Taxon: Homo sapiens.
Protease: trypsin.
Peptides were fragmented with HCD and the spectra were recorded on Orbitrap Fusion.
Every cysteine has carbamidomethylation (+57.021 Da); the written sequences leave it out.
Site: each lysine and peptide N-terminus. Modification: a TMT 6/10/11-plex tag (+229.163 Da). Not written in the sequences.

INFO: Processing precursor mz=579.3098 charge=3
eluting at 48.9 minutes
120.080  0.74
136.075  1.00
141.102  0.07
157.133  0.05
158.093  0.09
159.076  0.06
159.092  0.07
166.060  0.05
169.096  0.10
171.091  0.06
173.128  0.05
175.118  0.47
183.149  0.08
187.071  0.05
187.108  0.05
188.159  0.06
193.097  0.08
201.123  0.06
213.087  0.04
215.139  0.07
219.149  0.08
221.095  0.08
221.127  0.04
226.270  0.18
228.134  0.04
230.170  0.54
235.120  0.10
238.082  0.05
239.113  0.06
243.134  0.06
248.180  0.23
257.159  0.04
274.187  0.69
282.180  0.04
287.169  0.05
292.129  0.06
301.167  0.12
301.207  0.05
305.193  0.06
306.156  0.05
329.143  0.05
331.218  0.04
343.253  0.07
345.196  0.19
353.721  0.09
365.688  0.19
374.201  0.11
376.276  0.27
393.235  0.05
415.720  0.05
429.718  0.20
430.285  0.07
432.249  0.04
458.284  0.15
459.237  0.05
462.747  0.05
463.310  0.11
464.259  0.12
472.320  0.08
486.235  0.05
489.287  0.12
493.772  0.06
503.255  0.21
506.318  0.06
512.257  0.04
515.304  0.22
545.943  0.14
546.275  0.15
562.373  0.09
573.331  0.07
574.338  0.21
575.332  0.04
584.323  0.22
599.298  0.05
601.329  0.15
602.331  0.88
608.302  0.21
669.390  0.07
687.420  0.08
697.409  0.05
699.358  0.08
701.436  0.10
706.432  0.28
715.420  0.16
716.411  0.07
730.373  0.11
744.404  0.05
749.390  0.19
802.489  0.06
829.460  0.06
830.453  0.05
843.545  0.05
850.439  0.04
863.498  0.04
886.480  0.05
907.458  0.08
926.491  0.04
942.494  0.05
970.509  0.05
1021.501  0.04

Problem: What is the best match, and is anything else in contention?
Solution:
1) DLGSLNGTFVNDVR: 0.98

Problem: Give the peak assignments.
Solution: 175.12 y1, 274.19 y2, 503.26 y4, 749.39 y6, 850.44 y7, 907.46 y8, 1021.50 y9, 345.20 b1, 458.28 b2, 515.30 b3, 602.33 b4, 715.42 b5, 829.46 b6, 886.48 b7, 158.09 y1-NH3, 257.16 y2-NH3, 486.24 y4-NH3, 584.32 b4-H2O, 697.41 b5-H2O, 970.51 b8-NH3, 430.29 a2, 574.34 a4, 687.42 a5, 329.14 internal VND, 120.08 imm. F, 230.17 cleaved tag